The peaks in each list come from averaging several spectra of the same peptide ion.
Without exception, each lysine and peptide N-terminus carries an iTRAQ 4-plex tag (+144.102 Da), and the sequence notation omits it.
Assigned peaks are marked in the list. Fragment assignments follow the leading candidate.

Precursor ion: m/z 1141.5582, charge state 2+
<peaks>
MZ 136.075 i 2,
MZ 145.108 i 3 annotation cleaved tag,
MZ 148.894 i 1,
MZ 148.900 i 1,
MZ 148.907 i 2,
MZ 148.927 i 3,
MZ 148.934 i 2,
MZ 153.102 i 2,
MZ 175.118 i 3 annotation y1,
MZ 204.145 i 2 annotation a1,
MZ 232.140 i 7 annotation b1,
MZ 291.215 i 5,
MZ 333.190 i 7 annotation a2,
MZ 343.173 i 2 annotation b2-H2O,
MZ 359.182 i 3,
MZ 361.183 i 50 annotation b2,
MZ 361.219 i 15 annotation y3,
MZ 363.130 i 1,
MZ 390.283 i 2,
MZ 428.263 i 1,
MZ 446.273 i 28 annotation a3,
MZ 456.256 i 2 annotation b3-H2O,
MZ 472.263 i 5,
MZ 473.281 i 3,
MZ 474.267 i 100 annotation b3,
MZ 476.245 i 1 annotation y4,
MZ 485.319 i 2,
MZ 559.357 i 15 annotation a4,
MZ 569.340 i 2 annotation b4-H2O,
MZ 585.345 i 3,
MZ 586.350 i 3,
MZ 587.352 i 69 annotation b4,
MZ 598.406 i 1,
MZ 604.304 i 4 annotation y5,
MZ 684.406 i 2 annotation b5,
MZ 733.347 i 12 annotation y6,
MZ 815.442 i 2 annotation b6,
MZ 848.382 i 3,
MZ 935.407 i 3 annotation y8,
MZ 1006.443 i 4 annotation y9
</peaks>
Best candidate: SEIIPMFSNLASDEQDSVR
Assignment confidence: 99%
Mods: only the fixed ones | Elemental formula: C94[13C]3H156N25[15N]O35S | Bonds covered: 13 of 18 | Order taken from the database: F7-L10, S12-D13, S17-V18

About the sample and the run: The sample under study is from Plasmodium falciparum. Ion dissociation was performed by HCD.